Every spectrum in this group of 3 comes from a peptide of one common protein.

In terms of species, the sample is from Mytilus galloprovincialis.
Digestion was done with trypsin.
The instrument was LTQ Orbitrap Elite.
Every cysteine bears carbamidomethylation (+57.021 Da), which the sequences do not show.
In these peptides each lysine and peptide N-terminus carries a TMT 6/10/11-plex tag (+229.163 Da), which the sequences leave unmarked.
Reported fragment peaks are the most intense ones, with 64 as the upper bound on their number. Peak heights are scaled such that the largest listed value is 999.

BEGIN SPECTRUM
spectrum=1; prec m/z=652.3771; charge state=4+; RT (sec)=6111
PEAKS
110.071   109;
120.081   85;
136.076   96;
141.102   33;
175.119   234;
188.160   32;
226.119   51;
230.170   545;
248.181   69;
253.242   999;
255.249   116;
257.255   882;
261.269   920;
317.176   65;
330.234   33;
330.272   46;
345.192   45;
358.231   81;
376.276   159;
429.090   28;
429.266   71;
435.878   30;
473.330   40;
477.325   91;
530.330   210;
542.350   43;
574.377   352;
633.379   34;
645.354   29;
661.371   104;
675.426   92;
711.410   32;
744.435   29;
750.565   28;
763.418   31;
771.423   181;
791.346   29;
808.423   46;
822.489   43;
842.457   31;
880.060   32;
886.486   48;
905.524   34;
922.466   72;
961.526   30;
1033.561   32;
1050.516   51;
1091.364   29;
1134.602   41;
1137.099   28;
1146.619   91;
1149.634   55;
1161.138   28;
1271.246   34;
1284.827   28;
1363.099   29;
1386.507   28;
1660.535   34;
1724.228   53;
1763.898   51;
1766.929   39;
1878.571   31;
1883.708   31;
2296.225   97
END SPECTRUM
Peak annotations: 136.076 (imm Y), 175.119 (y1), 230.170 (cleaved tag), 330.234 (a1), 358.231 (b1), 429.266 (b2), 530.330 (y4), 542.350 (b3), 645.354 (y5), 771.423 (b5), 808.423 (y6), 842.457 (b6), 922.466 (y7), 1050.516 (y8)
Interpretation: QALNDAKKQNYDLLER
Probability: 99%

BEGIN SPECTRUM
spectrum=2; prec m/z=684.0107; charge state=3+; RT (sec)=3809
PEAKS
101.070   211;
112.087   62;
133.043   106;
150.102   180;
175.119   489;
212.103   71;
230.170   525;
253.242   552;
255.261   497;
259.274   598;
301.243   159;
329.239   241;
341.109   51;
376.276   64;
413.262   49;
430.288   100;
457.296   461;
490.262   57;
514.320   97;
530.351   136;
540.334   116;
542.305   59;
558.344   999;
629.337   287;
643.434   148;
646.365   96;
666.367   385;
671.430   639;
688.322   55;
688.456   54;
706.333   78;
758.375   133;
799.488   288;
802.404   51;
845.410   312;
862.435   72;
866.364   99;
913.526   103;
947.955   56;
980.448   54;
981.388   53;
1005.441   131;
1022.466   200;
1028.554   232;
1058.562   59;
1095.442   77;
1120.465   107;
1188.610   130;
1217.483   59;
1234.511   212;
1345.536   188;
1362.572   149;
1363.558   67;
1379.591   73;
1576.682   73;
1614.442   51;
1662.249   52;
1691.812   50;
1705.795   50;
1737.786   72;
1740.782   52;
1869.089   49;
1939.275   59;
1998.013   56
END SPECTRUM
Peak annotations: 101.070 (imm Q), 112.087 (imm R-NH3), 133.043 (imm C(cam)), 175.119 (y1), 230.170 (cleaved tag), 301.243 (a1), 329.239 (b1), 413.262 (y3-NH3), 430.288 (y3), 457.296 (b2), 530.351 (a3), 540.334 (b3-H2O), 542.305 (y4-NH3), 558.344 (b3), 629.337 (y5-NH3), 643.434 (a4), 646.365 (y5), 671.430 (b4), 758.375 (y6-NH3), 799.488 (b5), 845.410 (y7-NH3), 862.435 (y7), 913.526 (b6), 1005.441 (y8-NH3), 1022.466 (y8), 1028.554 (b7), 1120.465 (y9-NH3), 1234.511 (y10-NH3), 1362.572 (y11-NH3), 1379.591 (y11)
Interpretation: VQTLQNDCSESEVRR
Probability: 99%

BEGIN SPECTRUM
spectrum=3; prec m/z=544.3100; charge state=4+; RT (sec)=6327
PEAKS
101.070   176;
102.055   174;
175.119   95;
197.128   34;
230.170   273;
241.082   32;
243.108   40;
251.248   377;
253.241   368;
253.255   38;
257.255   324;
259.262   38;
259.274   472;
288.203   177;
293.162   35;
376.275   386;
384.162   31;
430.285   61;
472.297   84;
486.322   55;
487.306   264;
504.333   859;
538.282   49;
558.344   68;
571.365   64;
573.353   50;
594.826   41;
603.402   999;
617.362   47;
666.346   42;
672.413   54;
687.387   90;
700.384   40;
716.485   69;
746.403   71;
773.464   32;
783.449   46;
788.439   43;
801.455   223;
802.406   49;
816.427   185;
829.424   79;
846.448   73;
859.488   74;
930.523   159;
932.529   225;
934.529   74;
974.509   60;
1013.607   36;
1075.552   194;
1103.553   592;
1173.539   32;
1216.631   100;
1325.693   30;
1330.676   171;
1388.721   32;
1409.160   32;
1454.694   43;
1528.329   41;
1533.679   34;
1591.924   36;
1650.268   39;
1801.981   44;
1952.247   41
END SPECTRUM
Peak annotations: 101.070 (imm Q), 102.055 (imm E), 230.170 (cleaved tag), 243.108 (int NQ), 376.275 (y1), 486.322 (y2-H2O), 487.306 (y2-NH3), 504.333 (y2), 603.402 (y3), 700.384 (b4-NH3), 716.485 (y4), 829.424 (b5-NH3), 846.448 (b5), 974.509 (b6), 1075.552 (a7), 1103.553 (b7), 1216.631 (b8), 1330.676 (b9)
Interpretation: RTETEQELNQIVQK
Probability: 99%

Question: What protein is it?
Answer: Rootletin (MGAL_10B000947, A0A8B6DRF6).

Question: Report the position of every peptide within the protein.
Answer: QALNDAKKQNYDLLER (104-119), VQTLQNDCSESEVRR (120-134), RTETEQELNQIVQK (151-164).

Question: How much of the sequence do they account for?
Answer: They cover 21% of the protein, 45 of its 210 residues.